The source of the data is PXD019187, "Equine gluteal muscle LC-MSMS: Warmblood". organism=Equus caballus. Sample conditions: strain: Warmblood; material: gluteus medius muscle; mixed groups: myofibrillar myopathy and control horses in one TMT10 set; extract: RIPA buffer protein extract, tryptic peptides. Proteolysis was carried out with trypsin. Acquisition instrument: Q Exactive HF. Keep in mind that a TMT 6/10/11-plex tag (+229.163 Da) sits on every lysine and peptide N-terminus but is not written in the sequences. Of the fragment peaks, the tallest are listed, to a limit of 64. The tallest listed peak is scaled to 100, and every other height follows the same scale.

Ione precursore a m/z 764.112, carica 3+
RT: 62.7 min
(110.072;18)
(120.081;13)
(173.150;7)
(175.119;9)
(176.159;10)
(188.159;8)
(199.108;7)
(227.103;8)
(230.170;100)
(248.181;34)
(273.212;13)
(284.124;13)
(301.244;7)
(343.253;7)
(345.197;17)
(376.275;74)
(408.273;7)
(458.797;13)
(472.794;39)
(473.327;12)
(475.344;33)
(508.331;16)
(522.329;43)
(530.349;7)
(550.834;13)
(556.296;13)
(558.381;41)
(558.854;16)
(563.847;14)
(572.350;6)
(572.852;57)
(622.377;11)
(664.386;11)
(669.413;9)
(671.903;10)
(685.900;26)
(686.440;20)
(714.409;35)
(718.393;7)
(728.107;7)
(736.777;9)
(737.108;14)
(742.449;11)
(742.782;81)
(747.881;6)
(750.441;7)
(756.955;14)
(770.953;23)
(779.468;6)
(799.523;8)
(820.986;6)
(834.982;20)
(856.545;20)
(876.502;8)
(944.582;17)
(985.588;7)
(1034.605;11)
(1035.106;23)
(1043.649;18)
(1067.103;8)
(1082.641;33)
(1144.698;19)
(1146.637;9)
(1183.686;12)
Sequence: DLKEVTPEGLQM[Oxidation]VK - firm, 99%
Modified residues: oxidation on M12
Elemental formula: C93[13C]12H179N20[15N]3O30S
Explained intensity: 67%
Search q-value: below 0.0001
Residues the ladder does not order: L2-K3, P7-E8
Fragment matches:
230.170	tag ion
284.124	PEG internal
345.197	b1
376.275	y1
408.273	b3 2+
472.794	b4 2+
475.344	y2
522.329	b5 2+
558.381	y3-CH4SO
563.847	b6-H2O 2+
572.852	b6 2+
622.377	y3
685.900	b8 2+
686.440	y4-CH4SO
714.409	b9 2+
742.782	precursor-CH4SO 3+
750.441	y4
770.953	b10 2+
799.523	y5-CH4SO
834.982	b11 2+
856.545	y6-CH4SO
944.582	b4
985.588	y7-CH4SO
1043.649	b5
1082.641	y8-CH4SO
1144.698	b6
1146.637	y8
1183.686	y9-CH4SO